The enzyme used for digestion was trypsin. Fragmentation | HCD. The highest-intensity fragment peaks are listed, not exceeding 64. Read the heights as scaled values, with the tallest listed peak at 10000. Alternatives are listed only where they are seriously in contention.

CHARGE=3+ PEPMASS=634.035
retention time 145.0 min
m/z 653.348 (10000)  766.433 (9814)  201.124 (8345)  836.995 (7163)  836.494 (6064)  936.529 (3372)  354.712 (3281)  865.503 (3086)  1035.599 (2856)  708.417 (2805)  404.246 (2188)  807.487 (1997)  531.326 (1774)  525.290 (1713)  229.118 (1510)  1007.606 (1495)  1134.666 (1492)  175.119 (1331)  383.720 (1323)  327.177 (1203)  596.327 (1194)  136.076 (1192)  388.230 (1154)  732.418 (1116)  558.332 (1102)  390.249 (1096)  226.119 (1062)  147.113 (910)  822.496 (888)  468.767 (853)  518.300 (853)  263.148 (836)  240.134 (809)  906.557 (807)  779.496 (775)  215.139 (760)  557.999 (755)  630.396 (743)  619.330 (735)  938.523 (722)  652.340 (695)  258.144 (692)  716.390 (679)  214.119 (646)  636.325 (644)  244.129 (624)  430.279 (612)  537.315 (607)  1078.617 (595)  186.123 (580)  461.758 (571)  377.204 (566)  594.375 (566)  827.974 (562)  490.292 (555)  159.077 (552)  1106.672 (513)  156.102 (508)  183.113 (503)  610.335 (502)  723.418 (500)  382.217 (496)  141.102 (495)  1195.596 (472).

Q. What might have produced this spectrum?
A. DIPQRLVNVVLGAHNVR
Certainty: firm
Other candidates: nothing close

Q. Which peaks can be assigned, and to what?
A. 175.119 = y1, 388.230 = y3, 525.290 = y4, 263.148 = y4(2+), 596.327 = y5, 653.348 = y6, 327.177 = y6(2+), 766.433 = y7, 383.720 = y7(2+), 865.503 = y8, 1078.617 = y10, 836.494 = y15(2+), 557.999 = y15(3+), 229.118 = b2, 610.335 = b5, 723.418 = b6, 936.529 = b8, 468.767 = b8(2+), 1035.599 = b9, 518.300 = b9(2+), 1134.666 = b10, 636.325 = y6-NH3, 827.974 = y15-NH3(2+), 201.124 = a2, 1007.606 = a9, 1106.672 = a10, 186.123 = internal VN-CO, 214.119 = internal VN, 226.119 = internal PQ, 594.375 = internal PQRLV, 708.417 = internal PQRLVN, 558.332 = y15(3+) isotope, 836.995 = y15(2+) isotope